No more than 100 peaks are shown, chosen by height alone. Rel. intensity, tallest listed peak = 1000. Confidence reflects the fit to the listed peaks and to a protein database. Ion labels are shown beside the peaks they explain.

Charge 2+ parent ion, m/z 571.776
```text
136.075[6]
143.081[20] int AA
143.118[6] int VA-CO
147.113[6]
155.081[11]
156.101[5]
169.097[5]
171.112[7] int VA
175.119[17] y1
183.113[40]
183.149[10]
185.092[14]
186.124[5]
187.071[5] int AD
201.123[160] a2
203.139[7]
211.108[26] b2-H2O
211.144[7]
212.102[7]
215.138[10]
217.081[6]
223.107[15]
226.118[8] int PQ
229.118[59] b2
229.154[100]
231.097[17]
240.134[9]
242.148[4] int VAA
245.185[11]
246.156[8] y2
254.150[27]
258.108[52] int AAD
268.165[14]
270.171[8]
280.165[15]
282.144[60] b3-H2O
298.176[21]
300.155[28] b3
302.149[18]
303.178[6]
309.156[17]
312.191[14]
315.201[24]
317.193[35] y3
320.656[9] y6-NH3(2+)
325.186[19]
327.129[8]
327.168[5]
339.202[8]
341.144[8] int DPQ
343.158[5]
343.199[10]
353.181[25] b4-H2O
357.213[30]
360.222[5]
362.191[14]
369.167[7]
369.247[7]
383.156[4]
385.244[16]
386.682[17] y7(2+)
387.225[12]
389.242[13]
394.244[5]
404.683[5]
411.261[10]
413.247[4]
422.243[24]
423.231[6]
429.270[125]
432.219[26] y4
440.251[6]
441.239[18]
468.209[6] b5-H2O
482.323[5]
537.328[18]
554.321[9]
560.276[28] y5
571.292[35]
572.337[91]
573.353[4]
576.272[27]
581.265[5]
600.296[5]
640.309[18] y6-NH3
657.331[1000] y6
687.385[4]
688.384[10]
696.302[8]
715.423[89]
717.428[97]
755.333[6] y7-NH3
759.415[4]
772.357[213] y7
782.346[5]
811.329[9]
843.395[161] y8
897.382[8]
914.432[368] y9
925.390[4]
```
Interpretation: EVAADPQDAAR - secure, 99%
Molecular formula: C46H75N15O19
Calculated mass: 1141.5364 Da
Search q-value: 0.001
Species: Schaalia odontolytica
Residues the ladder does not order: E1-V2

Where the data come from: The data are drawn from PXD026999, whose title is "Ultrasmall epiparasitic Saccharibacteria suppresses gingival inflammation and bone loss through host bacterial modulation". Sample origin: Schaalia odontolytica. Recorded for this sample: material: cell wall; medium: brain heart infusion (BHI) broth; time: 24 h growth; extract: mutanolysin-released cell wall proteins. Digestion protease: trypsin. The data come from Orbitrap Fusion.